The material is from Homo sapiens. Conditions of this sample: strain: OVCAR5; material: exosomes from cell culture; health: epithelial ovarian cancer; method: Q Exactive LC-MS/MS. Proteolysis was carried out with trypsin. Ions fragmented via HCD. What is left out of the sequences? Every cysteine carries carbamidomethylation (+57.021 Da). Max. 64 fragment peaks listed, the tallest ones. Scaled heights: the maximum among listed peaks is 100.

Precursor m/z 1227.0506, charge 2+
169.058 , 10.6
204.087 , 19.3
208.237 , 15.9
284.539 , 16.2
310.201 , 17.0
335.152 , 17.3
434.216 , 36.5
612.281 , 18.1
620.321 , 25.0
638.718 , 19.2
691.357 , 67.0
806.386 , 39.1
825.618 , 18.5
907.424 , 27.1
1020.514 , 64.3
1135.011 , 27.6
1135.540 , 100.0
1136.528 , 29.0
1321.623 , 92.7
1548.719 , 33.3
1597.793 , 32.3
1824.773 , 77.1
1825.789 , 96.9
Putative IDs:
  GQWGTVCDN[+0.9840]LWDLTDASVVCR | very likely
  GQ[+0.9840]WGTVCDNLWDLTDASVVCR | long shot
The peaks do not settle the modification site.
Calculated mass: 2452.0787 Da | Bond coverage: 10 of 20 | Taxon: Homo sapiens | Measured neutral mass: 2452.087 Da | Order not fixed by the main ion series: G1-V6, C7-L10, S17-V18, C20-R21
Peak annotations (first sequence): 169.058 b2-NH3; 335.152 y2; 434.216 y3; 612.281 b6-NH3; 620.321 y5; 691.357 y6; 806.386 y7; 907.424 y8; 1020.514 y9; 1135.540 y10; 1321.623 y11; 1824.773 y15; 1825.789 y15+i